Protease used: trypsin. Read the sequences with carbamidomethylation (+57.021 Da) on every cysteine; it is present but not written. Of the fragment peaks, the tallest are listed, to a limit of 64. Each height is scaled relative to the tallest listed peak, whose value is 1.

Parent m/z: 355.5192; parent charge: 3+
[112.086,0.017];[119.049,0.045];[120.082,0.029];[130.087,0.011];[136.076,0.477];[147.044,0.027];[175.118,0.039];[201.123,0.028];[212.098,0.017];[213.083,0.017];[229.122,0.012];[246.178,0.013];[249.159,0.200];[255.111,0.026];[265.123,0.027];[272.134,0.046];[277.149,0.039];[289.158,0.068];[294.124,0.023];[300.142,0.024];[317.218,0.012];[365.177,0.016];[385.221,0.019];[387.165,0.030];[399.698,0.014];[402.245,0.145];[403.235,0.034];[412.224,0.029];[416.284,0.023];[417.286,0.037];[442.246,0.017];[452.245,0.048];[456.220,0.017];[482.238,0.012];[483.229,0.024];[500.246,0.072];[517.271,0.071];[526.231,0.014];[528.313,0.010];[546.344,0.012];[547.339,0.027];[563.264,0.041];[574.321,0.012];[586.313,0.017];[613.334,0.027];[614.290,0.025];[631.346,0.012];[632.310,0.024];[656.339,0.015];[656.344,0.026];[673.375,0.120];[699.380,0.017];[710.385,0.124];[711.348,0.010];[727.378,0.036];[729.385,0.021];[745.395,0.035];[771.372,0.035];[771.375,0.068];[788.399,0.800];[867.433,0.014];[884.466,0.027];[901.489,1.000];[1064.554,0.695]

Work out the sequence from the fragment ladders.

The 3+ precursor at m/z 355.5192 corresponds to a neutral mass of 1063.536 Da.

y series, reading in from the C-terminus, initial value water plus a proton (19.018):
y1 175.118: +156.100 = R
y2 289.158: +114.040 = N
y3 402.245: +113.087 = L/I
y4 517.271: +115.026 = D
y5 673.375: +156.104 = R
y6 788.399: +115.024 = D
y7 901.489: +113.090 = L/I
MH+ - last y ion: 163.05 = Y

Spectrum assigned to YLDRDLNR (calc. 1063.541 Da). The ladders do not distinguish L from I.

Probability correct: 85%
Could also be: YIDRDLNR 15%
Labelled peaks (first sequence):
112.086,immonium R-NH3
136.076,immonium Y
175.118,y1+
201.123,internal LD-CO
229.122,internal LD
249.159,a2+
272.134,y2-NH3+
277.149,b2+
289.158,y2+
385.221,y3-NH3+
387.165,internal DRD
402.245,y3+
442.246,y7-H2O++
500.246,y4-NH3+
517.271,y4+
656.344,y5-NH3+
673.375,y5+
771.375,y6-NH3+
788.399,y6+
884.466,y7-NH3+
901.489,y7+
1064.554,precursor+